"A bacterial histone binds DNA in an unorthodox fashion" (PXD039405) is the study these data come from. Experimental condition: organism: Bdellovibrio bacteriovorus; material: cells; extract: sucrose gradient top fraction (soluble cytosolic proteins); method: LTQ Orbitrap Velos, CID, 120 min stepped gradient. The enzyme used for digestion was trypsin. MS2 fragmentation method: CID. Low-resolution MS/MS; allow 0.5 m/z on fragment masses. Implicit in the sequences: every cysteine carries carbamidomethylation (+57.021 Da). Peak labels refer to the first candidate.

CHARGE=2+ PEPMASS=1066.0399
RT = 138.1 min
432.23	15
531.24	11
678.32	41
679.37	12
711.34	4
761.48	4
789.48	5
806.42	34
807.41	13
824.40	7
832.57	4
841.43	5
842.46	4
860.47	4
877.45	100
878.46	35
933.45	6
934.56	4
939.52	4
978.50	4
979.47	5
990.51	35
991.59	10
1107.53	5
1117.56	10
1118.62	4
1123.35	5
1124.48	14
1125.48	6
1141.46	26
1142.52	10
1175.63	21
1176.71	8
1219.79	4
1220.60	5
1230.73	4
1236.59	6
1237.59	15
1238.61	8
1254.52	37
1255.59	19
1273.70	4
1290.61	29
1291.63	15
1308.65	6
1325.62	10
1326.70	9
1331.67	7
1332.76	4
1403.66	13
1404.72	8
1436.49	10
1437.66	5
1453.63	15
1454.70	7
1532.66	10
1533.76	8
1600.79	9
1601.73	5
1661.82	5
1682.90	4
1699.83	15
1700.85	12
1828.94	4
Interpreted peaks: 432.23 -> y3; 531.24 -> y4; 678.32 -> y5; 806.42 -> y6; 877.45 -> y7; 990.51 -> y8; 1175.63 -> y10; 1290.61 -> y11; 1403.66 -> y12; 1532.66 -> y13; 1661.82 -> y14; 841.43 -> b7; 1141.46 -> b10; 1254.52 -> b11; 1325.62 -> b12; 1453.63 -> b13; 1600.79 -> b14; 1699.83 -> b15; 789.48 -> y6-NH3; 860.47 -> y7-NH3; 1273.70 -> y11-NH3; 711.34 -> b6-NH3; 824.40 -> b7-NH3; 939.52 -> b8-NH3; 1123.35 -> b10-H2O; 1124.48 -> b10-NH3; 1236.59 -> b11-H2O; 1237.59 -> b11-NH3; 1308.65 -> b12-NH3; 1682.90 -> b15-NH3; 679.37 -> y5 iso1; 807.41 -> y6 iso1; 878.46 -> y7 iso1; 991.59 -> y8 iso1; 1125.48 -> b10-NH3 iso1; 1142.52 -> b10 iso1; 1176.71 -> y10 iso1; 1238.61 -> b11-NH3 iso1; 1255.59 -> b11 iso1; 1291.63 -> y11 iso1; 1326.70 -> b12 iso1; 1404.72 -> y12 iso1; 1454.70 -> b13 iso1; 1533.76 -> y13 iso1; 1601.73 -> b14 iso1; 1700.85 -> b15 iso1
Proposed sequence: IENLEELDNAIAQFVQER (0.99)
Mods: none
Molecular formula: C92H147N25O33
Mass error: +2.8 ppm
Matched intensity: 88%
Protein: DNA 3'-5' helicase (B9G79_02755, A0A1Z3N512)
Protein positions: 513-530
Neutral mass: 2130.065 Da